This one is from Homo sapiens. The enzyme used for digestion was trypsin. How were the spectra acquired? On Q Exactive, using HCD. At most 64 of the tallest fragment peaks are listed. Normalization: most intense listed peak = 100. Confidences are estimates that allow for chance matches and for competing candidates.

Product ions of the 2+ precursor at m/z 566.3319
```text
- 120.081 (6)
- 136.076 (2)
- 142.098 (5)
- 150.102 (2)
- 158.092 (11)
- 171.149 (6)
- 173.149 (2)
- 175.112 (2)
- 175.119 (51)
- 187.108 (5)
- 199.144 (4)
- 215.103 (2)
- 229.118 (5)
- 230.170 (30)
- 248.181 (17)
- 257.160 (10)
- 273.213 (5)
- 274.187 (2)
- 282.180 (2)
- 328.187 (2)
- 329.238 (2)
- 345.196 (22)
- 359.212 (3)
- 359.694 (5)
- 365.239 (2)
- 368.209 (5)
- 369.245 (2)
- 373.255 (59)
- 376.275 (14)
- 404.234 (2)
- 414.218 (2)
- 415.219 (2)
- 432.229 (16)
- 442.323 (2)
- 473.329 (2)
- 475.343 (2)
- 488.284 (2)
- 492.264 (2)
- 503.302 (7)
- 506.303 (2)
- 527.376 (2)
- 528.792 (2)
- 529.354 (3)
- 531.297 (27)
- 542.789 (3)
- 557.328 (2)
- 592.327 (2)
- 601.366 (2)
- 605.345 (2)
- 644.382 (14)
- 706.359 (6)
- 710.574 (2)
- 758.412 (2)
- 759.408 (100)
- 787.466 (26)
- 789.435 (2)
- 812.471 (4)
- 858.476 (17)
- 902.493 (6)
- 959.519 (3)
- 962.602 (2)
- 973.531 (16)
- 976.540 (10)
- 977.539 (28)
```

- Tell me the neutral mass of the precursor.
  By the relation M = (m/z − 1.00728) × 2, M is 1130.649 Da.

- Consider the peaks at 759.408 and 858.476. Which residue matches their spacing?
  The gap comes to 99.068. The residue that fits is valine (V), residue mass 99.068.

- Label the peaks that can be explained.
  175.119 (y1); 274.187 (y2); 373.255 (y3); 488.284 (y4); 601.366 (y5); 787.466 (y7); 345.196 (b1); 432.229 (b2); 531.297 (b3); 644.382 (b4); 759.408 (b5); 858.476 (b6); 158.092 (y1-NH3); 257.160 (y2-NH3); 414.218 (b2-H2O); 404.234 (a2); 503.302 (a3); 557.328 (prec-H2O++); 171.149 (internal VV-CO); 187.108 (internal SV); 199.144 (internal VV); 215.103 (internal DV); 229.118 (internal LD); 328.187 (internal VLD); 415.219 (internal SVLD); 230.170 (intact tag)

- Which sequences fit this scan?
  1. (tmt)-DSVLDVVR | near certain

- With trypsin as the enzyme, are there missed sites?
  Zero.

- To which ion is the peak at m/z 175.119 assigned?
  What appears at m/z 175.119 is y1, namely the last residue (R), charge 1+.